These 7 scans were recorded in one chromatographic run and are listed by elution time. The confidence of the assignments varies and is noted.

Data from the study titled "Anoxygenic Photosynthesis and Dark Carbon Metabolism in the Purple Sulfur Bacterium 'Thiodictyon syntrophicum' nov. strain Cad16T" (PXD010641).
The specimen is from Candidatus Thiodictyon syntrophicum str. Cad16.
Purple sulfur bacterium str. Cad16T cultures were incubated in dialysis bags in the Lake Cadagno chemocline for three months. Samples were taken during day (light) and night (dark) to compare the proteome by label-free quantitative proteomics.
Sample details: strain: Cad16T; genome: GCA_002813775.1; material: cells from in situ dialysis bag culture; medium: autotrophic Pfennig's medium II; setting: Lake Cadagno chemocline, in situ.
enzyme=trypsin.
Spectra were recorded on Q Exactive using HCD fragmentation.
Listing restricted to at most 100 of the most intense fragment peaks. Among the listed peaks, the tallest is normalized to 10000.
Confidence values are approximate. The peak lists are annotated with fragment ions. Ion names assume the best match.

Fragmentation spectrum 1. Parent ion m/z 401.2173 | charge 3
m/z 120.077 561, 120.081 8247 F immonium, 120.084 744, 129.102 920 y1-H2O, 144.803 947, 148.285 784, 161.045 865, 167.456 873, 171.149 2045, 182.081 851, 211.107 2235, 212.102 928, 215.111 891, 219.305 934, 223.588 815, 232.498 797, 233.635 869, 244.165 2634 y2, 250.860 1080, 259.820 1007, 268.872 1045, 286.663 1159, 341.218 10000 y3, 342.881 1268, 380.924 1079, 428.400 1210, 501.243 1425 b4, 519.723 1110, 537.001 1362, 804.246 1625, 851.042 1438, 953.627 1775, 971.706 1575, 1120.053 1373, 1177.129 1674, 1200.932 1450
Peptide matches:
  TYHVVFNPPK - 0.90
Modifications: none
Formula: C58H84N14O14
Protein match: Adenylate kinase (adk, A0A2K8UGF3)
Residues the ladder does not order: T1-V4, V5-N7, P9-K10

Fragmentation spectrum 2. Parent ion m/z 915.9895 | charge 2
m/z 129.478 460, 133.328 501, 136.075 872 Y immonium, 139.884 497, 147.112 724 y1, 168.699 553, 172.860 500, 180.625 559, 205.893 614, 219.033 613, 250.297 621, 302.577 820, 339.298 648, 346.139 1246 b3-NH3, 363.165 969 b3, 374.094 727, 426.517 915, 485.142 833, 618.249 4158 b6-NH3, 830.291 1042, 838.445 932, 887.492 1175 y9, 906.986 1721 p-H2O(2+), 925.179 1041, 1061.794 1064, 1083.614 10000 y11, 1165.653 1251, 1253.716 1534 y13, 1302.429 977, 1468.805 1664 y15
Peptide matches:
  QAYSQGLPVQGQVTGAVK - 0.90
Modifications: none
Formula: C80H131N23O26
Protein match: 30S ribosomal protein S1 (THSYN_06825, A0A2K8U535)
Residues the ladder does not order: Q1-Y3, S4-Q5, G6-L7, P8-V9, Q10-V17

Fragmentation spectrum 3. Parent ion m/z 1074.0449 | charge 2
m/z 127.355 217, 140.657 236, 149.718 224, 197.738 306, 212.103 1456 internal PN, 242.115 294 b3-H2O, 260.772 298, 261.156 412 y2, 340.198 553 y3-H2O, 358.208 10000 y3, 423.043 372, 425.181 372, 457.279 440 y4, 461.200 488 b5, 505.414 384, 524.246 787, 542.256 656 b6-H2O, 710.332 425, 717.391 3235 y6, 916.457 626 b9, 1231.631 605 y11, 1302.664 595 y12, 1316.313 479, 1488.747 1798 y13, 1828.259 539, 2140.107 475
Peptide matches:
  SATNSVVWATGQDIPYVPNK - 0.90
Modifications: none
Formula: C96H147N25O31
Protein match: Aconitate hydratase B (THSYN_10410, A0A2K8U8E1)
Residues the ladder does not order: S1-S5, T10-I14, P15-Y16, N19-K20

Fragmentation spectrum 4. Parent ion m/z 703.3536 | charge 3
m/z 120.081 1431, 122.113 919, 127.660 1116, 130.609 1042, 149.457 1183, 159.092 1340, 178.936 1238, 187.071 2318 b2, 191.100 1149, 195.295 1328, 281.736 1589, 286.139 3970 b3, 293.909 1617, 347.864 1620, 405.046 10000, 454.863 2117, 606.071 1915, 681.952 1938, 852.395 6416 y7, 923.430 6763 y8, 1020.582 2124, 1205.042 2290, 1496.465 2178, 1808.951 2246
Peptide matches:
  DAVAAADVVM(ox)ILAPDEHQAR - 0.60
  anything else - 0.40

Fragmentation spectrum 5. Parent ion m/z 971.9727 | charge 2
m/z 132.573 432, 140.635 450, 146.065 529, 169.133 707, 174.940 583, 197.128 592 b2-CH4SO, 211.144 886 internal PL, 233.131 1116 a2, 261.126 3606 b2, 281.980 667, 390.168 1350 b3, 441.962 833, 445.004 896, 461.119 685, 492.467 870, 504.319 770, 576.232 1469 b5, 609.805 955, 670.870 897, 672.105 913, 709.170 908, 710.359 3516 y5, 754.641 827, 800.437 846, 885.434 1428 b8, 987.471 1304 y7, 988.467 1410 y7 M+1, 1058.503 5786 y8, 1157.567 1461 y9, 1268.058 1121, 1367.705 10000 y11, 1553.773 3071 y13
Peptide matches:
  M(ox)LEADPLVANYPYQFR - 0.90
Modifications: oxidation on M1
Formula: C89H131N21O26S
Protein match: Uncharacterized protein (THSYN_12990, A0A2K8UGP5)
Residues the ladder does not order: M1-L2, A4-D5, P6-L7, N10-Y11, P12-R16

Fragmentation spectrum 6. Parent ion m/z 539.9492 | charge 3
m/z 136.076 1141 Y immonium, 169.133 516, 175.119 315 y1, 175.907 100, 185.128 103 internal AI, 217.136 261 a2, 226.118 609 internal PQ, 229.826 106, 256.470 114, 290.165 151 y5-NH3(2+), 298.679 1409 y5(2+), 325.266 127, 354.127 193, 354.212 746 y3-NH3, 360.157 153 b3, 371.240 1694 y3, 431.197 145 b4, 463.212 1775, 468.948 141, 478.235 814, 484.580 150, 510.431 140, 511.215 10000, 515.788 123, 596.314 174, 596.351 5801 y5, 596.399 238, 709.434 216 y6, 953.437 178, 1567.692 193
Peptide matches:
  LMDAIDSYIPQPVR - 0.90
Modifications: none
Formula: C72H116N18O22S
Protein match: Elongation factor Tu (tuf, A0A2K8UDK2)
Residues the ladder does not order: L1-D3, I5-Y8, P10-Q11, P12-V13

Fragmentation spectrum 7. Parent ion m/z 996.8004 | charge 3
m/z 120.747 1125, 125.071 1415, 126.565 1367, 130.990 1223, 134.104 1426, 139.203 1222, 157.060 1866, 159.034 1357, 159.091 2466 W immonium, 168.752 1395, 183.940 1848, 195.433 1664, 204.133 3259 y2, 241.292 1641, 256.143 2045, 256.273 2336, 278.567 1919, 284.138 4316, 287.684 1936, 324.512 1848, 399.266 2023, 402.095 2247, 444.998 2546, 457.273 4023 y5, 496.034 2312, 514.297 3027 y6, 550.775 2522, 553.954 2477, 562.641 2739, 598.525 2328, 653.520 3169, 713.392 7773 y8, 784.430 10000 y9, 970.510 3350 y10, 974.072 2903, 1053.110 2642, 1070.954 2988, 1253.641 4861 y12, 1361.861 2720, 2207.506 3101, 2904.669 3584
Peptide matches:
  DSSGTTFIM(ox)TNHLGAADPWWAAQGPGVGK - 0.90
Modifications: oxidation on M9
Formula: C132H194N36O42S
Protein match: Phosphate-binding protein PstS (THSYN_30850, A0A2K8UI96)
Residues the ladder does not order: D1-D17, P18-W19, A22-Q23, P25-V27, G28-K29